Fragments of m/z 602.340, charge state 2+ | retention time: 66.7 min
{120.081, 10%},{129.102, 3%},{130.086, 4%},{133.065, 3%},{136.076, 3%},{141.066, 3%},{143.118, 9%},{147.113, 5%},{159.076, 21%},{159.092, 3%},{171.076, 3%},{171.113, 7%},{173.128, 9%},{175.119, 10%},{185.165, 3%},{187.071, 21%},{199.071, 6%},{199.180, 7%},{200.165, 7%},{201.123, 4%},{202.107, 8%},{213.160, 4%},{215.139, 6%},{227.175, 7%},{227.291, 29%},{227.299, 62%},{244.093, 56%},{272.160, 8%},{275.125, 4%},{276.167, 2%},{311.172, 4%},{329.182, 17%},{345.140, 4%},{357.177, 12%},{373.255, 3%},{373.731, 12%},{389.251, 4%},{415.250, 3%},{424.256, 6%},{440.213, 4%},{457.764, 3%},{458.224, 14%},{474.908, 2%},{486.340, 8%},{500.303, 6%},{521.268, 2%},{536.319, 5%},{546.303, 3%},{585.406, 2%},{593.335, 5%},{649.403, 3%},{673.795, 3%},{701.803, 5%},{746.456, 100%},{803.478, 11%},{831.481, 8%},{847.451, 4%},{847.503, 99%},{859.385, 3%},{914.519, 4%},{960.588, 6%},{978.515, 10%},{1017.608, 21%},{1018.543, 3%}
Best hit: DAGITPLFLTR, probability 0.99
Bond coverage: 9 of 10 | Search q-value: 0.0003 | Organism: Homo sapiens | Observed mass: 1202.665 Da | Order not fixed by the main ion series: D1-A2
Fragment ions:
* 746.456 = y6
* 847.503 = y7
* 244.093 = b3
* 159.076 = a2
* 187.071 = b2
* 1017.608 = y9
* 329.182 = a4
* 458.224 = b5
* 357.177 = b4
* 373.731 = y6++
* 175.119 = y1
* 120.081 = F immonium
* 143.118 = GI-CO internal
* 272.160 = GIT internal
* 171.113 = GI internal
* 960.588 = y8
* 424.256 = y7++
* 215.139 = IT internal
* 500.303 = y9-H2O++
* 593.335 = p-H2O++
* 536.319 = y4
* 440.213 = b5-H2O
* 389.251 = y3
* 649.403 = y5
* 415.250 = y7-H2O++
* 276.167 = y2

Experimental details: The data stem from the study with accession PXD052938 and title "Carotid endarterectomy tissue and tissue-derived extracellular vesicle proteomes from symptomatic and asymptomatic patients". The biological source of the sample is Homo sapiens. Protein cleavage by trypsin. Instrument = Orbitrap Exploris 480; fragmentation = HCD.